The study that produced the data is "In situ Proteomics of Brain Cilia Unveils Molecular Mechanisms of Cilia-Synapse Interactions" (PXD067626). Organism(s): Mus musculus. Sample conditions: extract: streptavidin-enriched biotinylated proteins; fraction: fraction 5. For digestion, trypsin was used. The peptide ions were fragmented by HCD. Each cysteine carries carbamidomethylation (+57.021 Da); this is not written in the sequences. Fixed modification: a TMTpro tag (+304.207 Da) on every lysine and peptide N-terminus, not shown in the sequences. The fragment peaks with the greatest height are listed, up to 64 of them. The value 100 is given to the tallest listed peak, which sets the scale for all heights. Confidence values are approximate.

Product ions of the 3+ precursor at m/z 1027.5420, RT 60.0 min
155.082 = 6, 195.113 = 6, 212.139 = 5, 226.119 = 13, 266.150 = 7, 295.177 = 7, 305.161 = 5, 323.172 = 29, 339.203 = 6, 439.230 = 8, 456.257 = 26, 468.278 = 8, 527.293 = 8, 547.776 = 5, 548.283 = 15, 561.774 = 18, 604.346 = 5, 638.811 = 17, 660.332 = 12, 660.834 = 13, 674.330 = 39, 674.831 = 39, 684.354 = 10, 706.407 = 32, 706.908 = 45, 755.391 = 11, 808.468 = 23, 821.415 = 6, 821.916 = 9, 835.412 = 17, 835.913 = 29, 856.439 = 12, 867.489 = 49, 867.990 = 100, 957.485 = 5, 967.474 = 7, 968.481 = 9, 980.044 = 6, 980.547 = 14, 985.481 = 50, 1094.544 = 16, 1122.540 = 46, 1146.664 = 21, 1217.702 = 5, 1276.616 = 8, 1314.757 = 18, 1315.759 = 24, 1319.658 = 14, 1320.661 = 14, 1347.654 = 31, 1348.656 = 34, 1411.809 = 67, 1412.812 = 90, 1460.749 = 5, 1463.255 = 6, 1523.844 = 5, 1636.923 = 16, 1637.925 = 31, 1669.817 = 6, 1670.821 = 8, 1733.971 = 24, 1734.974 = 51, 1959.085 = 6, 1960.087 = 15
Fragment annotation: 155.082 [int. PG]; 195.113 [int. PP]; 226.119 [int. PQ]; 266.150 [int. APP]; 323.172 [int. PPQ]; 339.203 [int. PLQ]; 439.230 [y4-NH3]; 456.257 [y4]; 468.278 [b1]; 527.293 [y5]; 548.283 [int. PGAPPQ]; 561.774 [b7^2+]; 604.346 [int. PPAPLQ]; 638.811 [b9^2+]; 674.330 [b10^2+]; 674.831 [b10^2+ M+1]; 684.354 [b3]; 706.407 [y14^2+]; 706.908 [y14^2+ M+1]; 755.391 [b4]; 808.468 [y8]; 835.412 [b13^2+]; 835.913 [b13^2+ M+1]; 856.439 [b5]; 867.489 [y17^2+]; 867.990 [y17^2+ M+1]; 957.485 [a6]; 967.474 [b6-H2O]; 980.044 [y20^2+]; 985.481 [b6]; 1094.544 [a7]; 1122.540 [b7]; 1146.664 [y11]; 1217.702 [y12]; 1276.616 [b9]; 1314.757 [y13]; 1315.759 [y13 M+1]; 1319.658 [a10]; 1320.661 [a10 M+1]; 1347.654 [b10]; 1348.656 [b10 M+1]; 1411.809 [y14]; 1412.812 [y14 M+1]; 1636.923 [y16]; 1637.925 [y16 M+1]; 1669.817 [b13]; 1670.821 [b13 M+1]; 1733.971 [y17]; 1959.085 [y20]
Top hit: YSEATEHPGAPPQPPAPLQPALAPPSR [99%]
Modifications: only the fixed ones | Formula: C133[13C]7H215N35[15N]2O41 | Calculated monoisotopic mass: 3079.6052 Da | Precursor error: -0.3 ppm | Share of listed intensity explained: 87% | Cleavages seen: 16 of 26 | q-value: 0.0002 | From protein: Microtubule-associated protein 6 (Map6, Q7TSJ2) | Location: 33-59 | Organism: Mus musculus | Measured neutral mass: 3079.604 Da